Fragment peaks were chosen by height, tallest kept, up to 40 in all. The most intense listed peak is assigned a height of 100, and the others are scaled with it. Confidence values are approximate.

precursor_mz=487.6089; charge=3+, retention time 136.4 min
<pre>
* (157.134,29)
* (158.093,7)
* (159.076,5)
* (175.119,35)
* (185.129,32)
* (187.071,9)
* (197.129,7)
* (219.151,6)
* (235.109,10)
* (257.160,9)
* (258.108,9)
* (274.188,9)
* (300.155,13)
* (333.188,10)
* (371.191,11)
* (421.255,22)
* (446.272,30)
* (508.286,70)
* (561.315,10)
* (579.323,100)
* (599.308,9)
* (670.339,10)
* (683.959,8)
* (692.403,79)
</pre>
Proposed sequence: LAGEIDAVLASFVR
Confidence: very strong, 99%
Formula: C66H109N17O20
Theoretical neutral mass: 1459.8035 Da
Error: +1.0 ppm
Bonds covered: 10 of 13
Order taken from the database: L1-A2, G3-E4, I5-D6
Peak labels: y5 (579.323), y6 (692.403), y4 (508.286), y1 (175.119), b2 (185.129), a2 (157.134), y3 (421.255), int. GEI (300.155), b4 (371.191), int. SF (235.109), y5-H2O (561.315), b7 (670.339), b6 (599.308), int. GE (187.071), y2-NH3 (257.160), int. AGE (258.108), y2 (274.188), y1-NH3 (158.093), int. AS (159.076)

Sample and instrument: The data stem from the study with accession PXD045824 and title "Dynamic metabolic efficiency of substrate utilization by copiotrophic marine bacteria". The study's record names Alteromonas macleodii and Ruegeria pomeroyi DSS-3. Experimental condition: strain: DSS-3; material: cells; medium: acetate. Digestion protease: trypsin. The spectra were recorded on Orbitrap Fusion.